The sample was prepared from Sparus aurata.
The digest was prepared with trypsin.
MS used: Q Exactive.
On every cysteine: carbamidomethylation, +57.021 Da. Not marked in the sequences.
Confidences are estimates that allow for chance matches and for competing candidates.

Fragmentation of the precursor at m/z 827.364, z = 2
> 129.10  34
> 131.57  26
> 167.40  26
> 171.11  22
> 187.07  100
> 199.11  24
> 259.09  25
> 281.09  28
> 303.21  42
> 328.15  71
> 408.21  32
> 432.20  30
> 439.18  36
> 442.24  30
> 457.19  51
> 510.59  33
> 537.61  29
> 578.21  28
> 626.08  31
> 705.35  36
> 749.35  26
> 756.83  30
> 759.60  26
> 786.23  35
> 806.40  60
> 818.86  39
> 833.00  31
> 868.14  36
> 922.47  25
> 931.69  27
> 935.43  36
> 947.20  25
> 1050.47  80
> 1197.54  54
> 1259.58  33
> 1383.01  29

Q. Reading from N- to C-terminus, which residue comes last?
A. Lysine (K).

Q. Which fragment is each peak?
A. y2 303.21, y6 705.35, y7 806.40, y8 935.43, y9 1050.47, y10 1197.54, y13²⁺ 756.83, b2 199.11, b3 328.15, b4 457.19, y1-H2O 129.10, b4-H2O 439.18, a2 171.11, precursor-NH3²⁺ 818.86, int. GE 187.07, int. EE 259.09

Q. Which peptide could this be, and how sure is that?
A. (+27.99)-LGEEFDETTADDRK, probability 0.90

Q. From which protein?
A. Cellular retinoic acid-binding protein 1 (FABP3, A0A671U6Z2), residues 67 to 80; it is shared, with other genes numbering 1.